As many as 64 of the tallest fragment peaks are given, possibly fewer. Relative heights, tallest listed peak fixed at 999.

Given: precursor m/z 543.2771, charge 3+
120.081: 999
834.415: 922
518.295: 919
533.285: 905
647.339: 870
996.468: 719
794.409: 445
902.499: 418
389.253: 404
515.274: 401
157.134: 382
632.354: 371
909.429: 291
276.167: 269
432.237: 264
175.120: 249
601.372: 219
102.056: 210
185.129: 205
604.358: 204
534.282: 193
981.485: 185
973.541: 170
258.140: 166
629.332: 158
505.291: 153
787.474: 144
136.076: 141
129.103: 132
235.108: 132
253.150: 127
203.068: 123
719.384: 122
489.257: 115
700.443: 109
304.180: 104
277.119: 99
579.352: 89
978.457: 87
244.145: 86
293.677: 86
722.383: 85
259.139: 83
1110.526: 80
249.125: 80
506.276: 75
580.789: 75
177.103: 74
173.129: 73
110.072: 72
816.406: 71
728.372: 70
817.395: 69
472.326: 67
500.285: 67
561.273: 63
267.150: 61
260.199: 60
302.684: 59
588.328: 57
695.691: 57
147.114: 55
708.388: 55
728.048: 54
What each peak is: y1 +R (175.120) | y2 +T (276.167) | y3 +I (389.253) | y4 +E (518.295) | y5 +E (647.339) | y6 +F (794.409) | y7 +D (909.429) | y8 +S (996.468) | b2 +RF (304.180) | b3 +Q (432.237) | b4 +T (533.285) | b4²⁺ (267.150) | b5 +V (632.354) | b6 +S (719.384) | b7 +D (834.415) | b8 +F (981.485) | b9 +E (1110.526) | y2-NH3 (259.139) | y4-H2O (500.285) | y5-H2O (629.332) | y8-H2O (978.457) | b4-H2O (515.274) | b4-H2O²⁺ (258.140) | b7-H2O (816.406) | b7-NH3 (817.395) | a4 (505.291) | a5 (604.358) | SD internal (203.068) | FE-CO internal (249.125) | FE internal (277.119) | imm E (102.056) | imm F (120.081)
Match: RFQTVSDFEEITR, confident, 99%
Calculated monoisotopic mass: 1626.8002 Da
Backbone bonds with an ion: 11 of 12
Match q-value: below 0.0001
Protein match: Large ribosomal subunit protein uL2 (rplB, Q72CH7)
Residues: 14-26
Species: Nitratidesulfovibrio vulgaris
Observed mass: 1626.809 Da
Further peaks fit a co-eluting peptide: LADSVELALR [z=2] - b2 (185.129) | y4 (472.326) | y5 (601.372) | y6 (700.443) | y7 (787.474) | y8 (902.499) | y9 (973.541)

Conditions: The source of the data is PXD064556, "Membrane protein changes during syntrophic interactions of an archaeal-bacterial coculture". Organisms in this study: Nitratidesulfovibrio vulgaris str. Hildenborough and Methanococcus maripaludis S2. The sample: material: whole cells; medium: CCMA medium, anaerobic, 37 °C; time: stationary phase. The proteins had been digested by trypsin. Peptides were fragmented with HCD and the spectra were recorded on Orbitrap Exploris 480.